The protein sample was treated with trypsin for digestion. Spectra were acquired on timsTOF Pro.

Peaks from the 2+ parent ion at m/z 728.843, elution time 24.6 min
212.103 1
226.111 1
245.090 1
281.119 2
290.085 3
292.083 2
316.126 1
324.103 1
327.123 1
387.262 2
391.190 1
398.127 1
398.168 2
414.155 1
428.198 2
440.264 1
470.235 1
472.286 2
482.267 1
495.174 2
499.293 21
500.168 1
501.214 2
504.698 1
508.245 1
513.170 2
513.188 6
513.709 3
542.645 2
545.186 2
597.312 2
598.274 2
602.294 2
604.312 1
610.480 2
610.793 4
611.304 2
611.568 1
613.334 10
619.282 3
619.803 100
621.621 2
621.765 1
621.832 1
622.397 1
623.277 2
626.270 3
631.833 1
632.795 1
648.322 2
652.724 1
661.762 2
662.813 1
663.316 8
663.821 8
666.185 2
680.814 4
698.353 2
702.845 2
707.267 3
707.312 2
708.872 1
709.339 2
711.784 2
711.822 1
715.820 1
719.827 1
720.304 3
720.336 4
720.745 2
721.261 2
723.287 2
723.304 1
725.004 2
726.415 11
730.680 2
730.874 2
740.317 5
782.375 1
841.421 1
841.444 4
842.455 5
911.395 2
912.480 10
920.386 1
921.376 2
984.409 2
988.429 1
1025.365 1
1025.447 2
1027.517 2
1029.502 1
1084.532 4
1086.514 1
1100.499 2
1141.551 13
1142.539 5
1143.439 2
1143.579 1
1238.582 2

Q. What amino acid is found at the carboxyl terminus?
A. Arginine, written R.

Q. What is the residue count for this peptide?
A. It has 15 residues.

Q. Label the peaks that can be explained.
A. 499.293 is y5, 613.334 is y6, 726.415 is y7, 841.444 is y8, 912.480 is y9, 1027.517 is y10, 1084.532 is y11, 1141.551 is y12, 1238.582 is y13, 619.803 is y13^2, 663.316 is y14^2, 316.126 is b3, 545.186 is b6, 482.267 is y5-NH3, 610.793 is y13-H2O^2, 719.827 is parent-H2O^2, 720.336 is parent-NH3^2, 513.188 is internal-PGGDAD, 663.821 is y14^2 iso1

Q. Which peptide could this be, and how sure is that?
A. MSPGGDADLNPGIGR 99%

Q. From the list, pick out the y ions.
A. y5, y6, y7, y8, y9, y10, y11, y12, y13 and y14.

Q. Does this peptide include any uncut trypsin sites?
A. No missed sites.